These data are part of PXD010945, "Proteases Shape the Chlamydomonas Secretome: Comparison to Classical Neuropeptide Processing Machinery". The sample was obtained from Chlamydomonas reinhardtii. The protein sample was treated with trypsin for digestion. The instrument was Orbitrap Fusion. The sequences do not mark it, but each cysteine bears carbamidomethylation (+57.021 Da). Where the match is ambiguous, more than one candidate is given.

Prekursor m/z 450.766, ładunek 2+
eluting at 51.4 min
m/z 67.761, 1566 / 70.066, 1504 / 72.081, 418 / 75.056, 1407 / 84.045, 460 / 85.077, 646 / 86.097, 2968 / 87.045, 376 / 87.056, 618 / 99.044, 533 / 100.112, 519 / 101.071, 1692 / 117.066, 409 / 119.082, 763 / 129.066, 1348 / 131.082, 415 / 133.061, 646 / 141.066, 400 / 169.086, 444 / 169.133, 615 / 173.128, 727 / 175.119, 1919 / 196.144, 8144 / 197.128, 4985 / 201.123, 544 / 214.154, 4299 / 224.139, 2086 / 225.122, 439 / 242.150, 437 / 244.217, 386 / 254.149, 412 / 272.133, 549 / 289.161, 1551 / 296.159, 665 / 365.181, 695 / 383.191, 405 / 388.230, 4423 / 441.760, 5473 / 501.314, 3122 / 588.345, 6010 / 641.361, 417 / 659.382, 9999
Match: QIASLVNR
Probability: 0.99
Mods: none
Formula: C38H69N13O12
Matched intensity: 65%
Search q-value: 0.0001
Protein match: fructose-bisphosphatase (CHLRE_12g510650v5, A8IKQ0)
Location: 111-118
Taxon: Chlamydomonas reinhardtii
Annotation:
m/z 659.38: y6
m/z 588.35: y5
m/z 441.76: precursor-H2O 2+
m/z 388.23: y3
m/z 214.15: a2
m/z 501.31: y4
m/z 86.10: immonium L/I
m/z 224.14: b2-H2O
m/z 175.12: y1
m/z 101.07: a1
m/z 289.16: y2
m/z 173.13: internal-SL-CO
m/z 296.16: b3-NH3
m/z 87.06: immonium N
m/z 272.13: y2-NH3
m/z 201.12: internal-SL
m/z 84.05: immonium Q-NH3
m/z 225.12: b2-NH3
m/z 242.15: b2
m/z 72.08: immonium V
m/z 383.19: b4-NH3